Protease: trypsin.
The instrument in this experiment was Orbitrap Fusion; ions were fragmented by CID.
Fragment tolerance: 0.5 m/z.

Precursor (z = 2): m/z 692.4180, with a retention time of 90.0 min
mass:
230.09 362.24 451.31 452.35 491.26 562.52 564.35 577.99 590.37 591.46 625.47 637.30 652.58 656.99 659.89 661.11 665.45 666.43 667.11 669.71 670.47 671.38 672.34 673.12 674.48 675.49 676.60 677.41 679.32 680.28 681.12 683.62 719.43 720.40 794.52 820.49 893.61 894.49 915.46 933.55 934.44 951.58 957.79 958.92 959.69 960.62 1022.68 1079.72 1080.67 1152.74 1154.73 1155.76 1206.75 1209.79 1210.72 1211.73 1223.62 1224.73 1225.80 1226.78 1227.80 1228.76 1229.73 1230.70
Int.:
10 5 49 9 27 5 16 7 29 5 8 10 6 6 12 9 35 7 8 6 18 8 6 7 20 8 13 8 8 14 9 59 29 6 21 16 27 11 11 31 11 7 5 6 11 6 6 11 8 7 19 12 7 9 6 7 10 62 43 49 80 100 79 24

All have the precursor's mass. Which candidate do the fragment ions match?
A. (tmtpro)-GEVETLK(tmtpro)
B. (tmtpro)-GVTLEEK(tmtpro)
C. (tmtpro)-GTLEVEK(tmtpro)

Result: A, (tmtpro)-GEVETLK(tmtpro). The matched b and y ions number 12 for A, 6 for B and 5 for C.

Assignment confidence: confident
Peak annotations: 683.62 -> prec-18^2; 451.31 -> y1; 665.45 -> y3; 933.55 -> b6; 719.43 -> b4; 590.37 -> b3; 491.26 -> b2; 893.61 -> y5; 794.52 -> y4; 564.35 -> y2; 820.49 -> b5; 934.44 -> b6 isotope; 894.49 -> y5 isotope; 915.46 -> b6-18; 452.35 -> y1 isotope; 666.43 -> y3 isotope; 720.40 -> b4 isotope; 1022.68 -> y6; 362.24 -> b1; 591.46 -> b3 isotope; 562.52 -> a3